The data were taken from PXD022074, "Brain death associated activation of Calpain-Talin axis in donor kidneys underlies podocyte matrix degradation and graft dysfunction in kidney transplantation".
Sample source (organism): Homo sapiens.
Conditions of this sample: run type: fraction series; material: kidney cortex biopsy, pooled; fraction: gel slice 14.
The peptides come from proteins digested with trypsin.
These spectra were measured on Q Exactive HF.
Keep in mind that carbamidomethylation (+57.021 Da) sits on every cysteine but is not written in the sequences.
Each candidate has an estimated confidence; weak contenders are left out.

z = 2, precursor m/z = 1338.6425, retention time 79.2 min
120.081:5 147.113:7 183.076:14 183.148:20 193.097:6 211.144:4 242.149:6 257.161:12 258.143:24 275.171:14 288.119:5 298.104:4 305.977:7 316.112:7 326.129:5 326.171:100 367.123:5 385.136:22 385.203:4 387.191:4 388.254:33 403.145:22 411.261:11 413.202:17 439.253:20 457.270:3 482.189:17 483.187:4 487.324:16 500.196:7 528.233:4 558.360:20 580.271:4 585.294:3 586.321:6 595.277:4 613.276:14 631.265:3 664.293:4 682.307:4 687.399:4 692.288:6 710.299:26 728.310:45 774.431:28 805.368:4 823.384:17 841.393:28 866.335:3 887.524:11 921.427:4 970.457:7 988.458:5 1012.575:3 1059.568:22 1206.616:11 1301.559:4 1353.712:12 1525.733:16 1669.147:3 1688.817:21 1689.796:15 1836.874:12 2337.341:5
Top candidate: [Acetyl]-ASDSPIDLFYGDFFGDISEAVIQK
Confidence: 90%
Mods: acetylation on the N-terminus
Calculated monoisotopic mass: 2675.2643 Da
Error: +2.3 ppm
Share of listed intensity explained: 84%
Cleavages seen: 19 of 23
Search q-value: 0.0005
From protein: Guanine deaminase (GDA, Q9Y2T3)
Order not fixed by the main ion series: A1-D3, G11-D12, G15-D16
Assigned peaks:
ion	m/z
y1	147.113
y2	275.171
y3	388.254
y4	487.324
y5	558.360
y6	687.399
y7	774.431
y8	887.524
y10	1059.568
y11	1206.616
y12	1353.712
y14	1525.733
y15	1688.817
b3	316.112
b4	403.145
b5	500.196
b6	613.276
b7	728.310
b8	841.393
b9	988.458
y2-H2O	257.161
y2-NH3	258.143
b2-H2O	183.076
b3-H2O	298.104
b4-H2O	385.136
b5-H2O	482.189
b6-H2O	595.277
b7-H2O	710.299
b8-H2O	823.384
b9-H2O	970.457
a3	288.119
internal-PI-CO	183.148
internal-PI	211.144
internal-IQ	242.149
internal-PID	326.171
internal-DSPI	413.202
internal-PIDL	439.253
internal-FYGD	483.187
internal-PIDLF	586.321
imm(F)	120.081